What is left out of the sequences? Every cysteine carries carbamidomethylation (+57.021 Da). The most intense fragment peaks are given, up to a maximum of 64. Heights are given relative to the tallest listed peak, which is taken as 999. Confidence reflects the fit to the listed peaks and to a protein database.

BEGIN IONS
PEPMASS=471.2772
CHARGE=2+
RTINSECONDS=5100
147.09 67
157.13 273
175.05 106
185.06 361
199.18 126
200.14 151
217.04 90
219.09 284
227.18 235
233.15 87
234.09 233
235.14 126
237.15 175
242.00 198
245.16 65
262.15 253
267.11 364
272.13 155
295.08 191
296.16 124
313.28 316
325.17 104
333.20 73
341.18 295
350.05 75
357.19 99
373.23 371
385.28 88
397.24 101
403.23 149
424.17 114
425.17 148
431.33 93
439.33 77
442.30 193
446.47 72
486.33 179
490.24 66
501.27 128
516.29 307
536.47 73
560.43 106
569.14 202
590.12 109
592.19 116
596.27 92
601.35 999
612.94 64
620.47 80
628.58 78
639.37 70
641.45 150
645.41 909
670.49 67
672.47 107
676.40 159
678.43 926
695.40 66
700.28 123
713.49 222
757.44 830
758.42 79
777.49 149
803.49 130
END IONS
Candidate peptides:
1) ALGVDITPR: 0.99
PTMs: none | Monoisotopic mass: 940.5342 Da | Mass error: +6.0 ppm | Cleavages seen: 7 of 8 | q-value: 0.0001 | From protein: Electron transfer flavoprotein subunit beta (CGC20_27175, A0A3S7WYW8) | Position in protein: 216-224 | Observed mass: 940.540 Da | Order taken from the database: A1-L2
Fragment assignments: 157.13 = a2; 175.05 = y1; 185.06 = b2; 242.00 = b3; 272.13 = y2; 341.18 = b4; 373.23 = y3; 486.33 = y4; 601.35 = y5; 670.49 = b7; 700.28 = y6; 757.44 = y7; 758.42 = y7 M+1

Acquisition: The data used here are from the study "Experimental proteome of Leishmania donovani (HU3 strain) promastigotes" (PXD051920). The sample was obtained from Leishmania donovani. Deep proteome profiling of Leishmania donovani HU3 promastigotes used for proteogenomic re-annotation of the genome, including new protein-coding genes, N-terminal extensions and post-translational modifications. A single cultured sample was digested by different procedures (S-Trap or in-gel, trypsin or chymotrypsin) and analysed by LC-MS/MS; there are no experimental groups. Digestion enzyme: trypsin. MS instrument: LTQ Orbitrap Velos. Fragment masses are of low resolution, good to about 0.5 m/z.